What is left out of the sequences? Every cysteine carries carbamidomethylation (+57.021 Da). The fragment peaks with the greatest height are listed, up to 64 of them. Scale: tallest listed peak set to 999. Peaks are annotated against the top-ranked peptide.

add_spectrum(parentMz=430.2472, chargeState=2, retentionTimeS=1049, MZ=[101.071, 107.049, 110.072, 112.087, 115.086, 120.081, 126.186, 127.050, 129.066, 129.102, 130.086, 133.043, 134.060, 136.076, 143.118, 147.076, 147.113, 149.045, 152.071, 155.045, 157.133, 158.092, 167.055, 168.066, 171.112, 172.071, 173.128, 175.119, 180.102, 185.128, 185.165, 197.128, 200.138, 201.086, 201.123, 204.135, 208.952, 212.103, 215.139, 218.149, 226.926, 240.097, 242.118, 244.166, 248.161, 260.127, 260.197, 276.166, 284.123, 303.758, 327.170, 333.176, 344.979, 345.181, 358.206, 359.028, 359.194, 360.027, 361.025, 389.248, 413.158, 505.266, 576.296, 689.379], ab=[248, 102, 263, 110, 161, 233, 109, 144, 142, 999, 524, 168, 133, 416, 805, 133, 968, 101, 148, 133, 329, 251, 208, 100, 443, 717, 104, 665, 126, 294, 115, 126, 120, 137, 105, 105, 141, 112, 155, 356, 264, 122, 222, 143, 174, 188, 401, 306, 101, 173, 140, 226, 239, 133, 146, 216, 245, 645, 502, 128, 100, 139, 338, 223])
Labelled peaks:
y1+ +K 147.113
y2+ +T 248.161
y4+ +EQ 505.266
y5+ +A 576.296
y6+ +L 689.379
b2+ +VA 171.112
y1-H2O+ 129.102
y1-NH3+ 130.086
y3-H2O+ 358.206
y3-NH3+ 359.194
a2+ 143.118
Imm-Q 101.071
Best hit: VALAEQTK
ID confidence: very strong, 99%
PTMs: none
Molecular formula: C37H66N10O13
Precursor mass error: -1.4 ppm
Matched intensity: 32%
Bonds covered: 5 of 7
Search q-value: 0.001
Protein's organism: Drosophila melanogaster
Observed mass: 858.480 Da
Order not fixed by the main ion series: V1-A2, E5-Q6

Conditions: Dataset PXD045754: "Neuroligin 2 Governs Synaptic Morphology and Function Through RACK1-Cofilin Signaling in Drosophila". Derived from Drosophila melanogaster. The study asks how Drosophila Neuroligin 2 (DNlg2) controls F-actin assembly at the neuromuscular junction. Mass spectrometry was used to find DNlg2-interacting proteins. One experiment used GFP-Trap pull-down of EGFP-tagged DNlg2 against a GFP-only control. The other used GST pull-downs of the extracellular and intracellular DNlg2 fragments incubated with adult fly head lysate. Recorded for this sample: extract: affinity pull-down. Enzymatic digestion was performed using trypsin. MS/MS on Q Exactive, fragmentation by HCD.